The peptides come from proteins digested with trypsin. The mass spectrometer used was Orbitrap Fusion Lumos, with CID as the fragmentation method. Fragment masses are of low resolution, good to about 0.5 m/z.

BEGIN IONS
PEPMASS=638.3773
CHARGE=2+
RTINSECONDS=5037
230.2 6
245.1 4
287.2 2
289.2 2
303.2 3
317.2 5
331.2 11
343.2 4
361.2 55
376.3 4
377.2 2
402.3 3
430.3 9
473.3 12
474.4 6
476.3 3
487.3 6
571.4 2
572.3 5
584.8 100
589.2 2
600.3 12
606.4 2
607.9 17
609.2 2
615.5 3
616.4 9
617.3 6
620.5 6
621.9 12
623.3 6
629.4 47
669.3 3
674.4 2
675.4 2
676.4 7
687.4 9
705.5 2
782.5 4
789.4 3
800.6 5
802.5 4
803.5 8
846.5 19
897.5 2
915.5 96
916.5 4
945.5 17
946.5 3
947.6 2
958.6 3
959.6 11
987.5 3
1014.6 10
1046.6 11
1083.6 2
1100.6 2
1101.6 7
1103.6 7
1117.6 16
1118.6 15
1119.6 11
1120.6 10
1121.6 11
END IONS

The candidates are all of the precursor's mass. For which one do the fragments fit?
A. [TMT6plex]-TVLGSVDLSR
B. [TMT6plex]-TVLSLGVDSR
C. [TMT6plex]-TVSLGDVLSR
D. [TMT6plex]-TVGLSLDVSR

[TMT6plex]-TVGLSLDVSR, choice D. Ion matches (b and y): 11 for A, 10 for B, 11 for C and 17 for D.

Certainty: 99%
Marked peaks: 245.1 is y(2)-17; 303.2 is a(1); 331.2 is b(1); 343.2 is y(3)-18; 361.2 is y(3); 402.3 is a(2); 430.3 is b(2); 473.3 is y(9)^2; 476.3 is y(4); 487.3 is b(3); 571.4 is y(5)-18; 589.2 is y(5); 600.3 is b(4); 629.4 is precursor-18^2; 676.4 is y(6); 687.4 is b(5); 782.5 is b(6)-18; 789.4 is y(7); 800.6 is b(6); 846.5 is y(8); 897.5 is b(7)-18; 915.5 is b(7); 916.5 is b(7) 13C; 945.5 is y(9); 946.5 is y(9) 13C; 1014.6 is b(8); 1083.6 is b(9)-18; 1101.6 is b(9)